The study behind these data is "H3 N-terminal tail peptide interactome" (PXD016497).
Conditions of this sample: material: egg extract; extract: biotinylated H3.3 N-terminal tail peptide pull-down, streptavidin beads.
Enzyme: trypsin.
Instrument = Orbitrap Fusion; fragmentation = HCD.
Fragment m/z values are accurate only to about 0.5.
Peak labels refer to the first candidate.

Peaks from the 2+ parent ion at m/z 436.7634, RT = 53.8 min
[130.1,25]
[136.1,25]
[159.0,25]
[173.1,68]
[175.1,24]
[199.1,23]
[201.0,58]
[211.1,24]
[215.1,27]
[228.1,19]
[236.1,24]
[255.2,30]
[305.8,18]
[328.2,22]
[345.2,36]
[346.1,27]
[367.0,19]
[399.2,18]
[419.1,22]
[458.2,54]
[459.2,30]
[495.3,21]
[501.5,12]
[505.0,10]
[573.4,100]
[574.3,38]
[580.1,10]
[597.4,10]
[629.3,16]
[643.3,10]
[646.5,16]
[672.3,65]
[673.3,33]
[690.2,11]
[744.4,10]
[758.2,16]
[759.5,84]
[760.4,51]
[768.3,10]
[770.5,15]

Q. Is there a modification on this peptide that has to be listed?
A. No, nothing to report.

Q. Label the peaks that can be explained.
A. 173.1 = a2+; 175.1 = y1+; 201.0 = b2+; 215.1 = y2-NH3+; 345.2 = y3+; 458.2 = y4+; 573.4 = y5+; 574.3 = y5+ iso1; 672.3 = y6+; 673.3 = y6+ iso1; 759.5 = y7+; 760.4 = y7+ iso1

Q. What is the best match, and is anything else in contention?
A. LSVDILGR
ID confidence: almost certain, 99%

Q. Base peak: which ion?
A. The peak at m/z 573.4 is y5+: the last 5 residues (DILGR), charge 1+.

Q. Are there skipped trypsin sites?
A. Missed sites: 0.

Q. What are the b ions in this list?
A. b2.